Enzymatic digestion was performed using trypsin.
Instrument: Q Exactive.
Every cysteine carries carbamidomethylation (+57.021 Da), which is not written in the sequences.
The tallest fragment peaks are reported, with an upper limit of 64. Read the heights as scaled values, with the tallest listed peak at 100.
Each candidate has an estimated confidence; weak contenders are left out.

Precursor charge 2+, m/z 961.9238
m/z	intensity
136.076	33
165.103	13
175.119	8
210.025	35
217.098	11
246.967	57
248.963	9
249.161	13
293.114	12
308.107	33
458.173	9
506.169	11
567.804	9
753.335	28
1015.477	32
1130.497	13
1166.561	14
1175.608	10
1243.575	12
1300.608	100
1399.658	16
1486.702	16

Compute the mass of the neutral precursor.
Neutral mass = 2 × (m/z − 1.00728) = 1921.833 Da.

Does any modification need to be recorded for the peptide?
The answer is no.

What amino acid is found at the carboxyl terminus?
Arginine, R.

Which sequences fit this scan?
FCESVGLDYVSCSPFR - 0.99

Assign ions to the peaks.
136.076: imm. Y | 175.119: y1 | 308.107: b2 | 506.169: b4-H2O | 753.335: y6 | 1015.477: y8 | 1130.497: y9 | 1243.575: y10 | 1300.608: y11 | 1399.658: y12 | 1486.702: y13

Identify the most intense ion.
The m/z 1300.608 peak is y11, meaning the last 11 residues (GLDYVSCSPFR), charge 1+.

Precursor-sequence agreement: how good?
m/z calculated: 961.9242. Resulting error: -0.4 ppm.